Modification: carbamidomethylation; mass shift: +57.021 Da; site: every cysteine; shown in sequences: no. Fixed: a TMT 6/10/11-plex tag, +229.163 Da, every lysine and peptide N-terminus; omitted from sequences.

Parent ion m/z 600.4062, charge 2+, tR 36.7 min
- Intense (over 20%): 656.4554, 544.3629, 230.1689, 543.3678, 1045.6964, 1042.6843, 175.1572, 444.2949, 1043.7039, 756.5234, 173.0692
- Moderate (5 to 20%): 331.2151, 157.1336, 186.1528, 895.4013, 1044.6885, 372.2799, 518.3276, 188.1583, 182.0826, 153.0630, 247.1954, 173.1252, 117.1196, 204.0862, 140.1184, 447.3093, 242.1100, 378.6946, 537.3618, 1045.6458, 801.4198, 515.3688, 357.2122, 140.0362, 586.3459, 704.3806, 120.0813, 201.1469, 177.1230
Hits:
- TLVLPAK (prob. 90%)
Modified residues: only the fixed ones; Formula: C51[13C]8H104N10[15N]2O13; Mass error: -6.4 ppm; Intensity explained: 43%; Bond coverage: 5 of 6; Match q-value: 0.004
Ion assignments: 230.1689 intact tag | 331.2151 b1+ | 444.2949 b2+ | 447.3093 y2+ | 515.3688 a3+ | 543.3678 b3+ | 544.3629 y3+ | 656.4554 b4+ | 756.5234 y5+

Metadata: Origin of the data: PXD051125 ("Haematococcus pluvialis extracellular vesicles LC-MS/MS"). The study profiles the proteins of extracellular vesicles isolated from the culture medium of the microalga Haematococcus pluvialis at three growth stages (green vegetative motile, green nonmotile, red nonmotile cyst), grown under high light and sodium acetate stress. Two biological replicates per stage were TMT-labelled, pooled, and fractionated by HPLC before LC-MS/MS. The sample: organism: Haematococcus pluvialis; material: extracellular vesicles from culture medium; treatment: high light (350 µmol/m2/s) and sodium acetate (45 mM) stress; extract: exosome protein extraction kit, tryptic peptides; method: TMT labelling, HPLC fractionation, LC-MS/MS. The digestion used trypsin.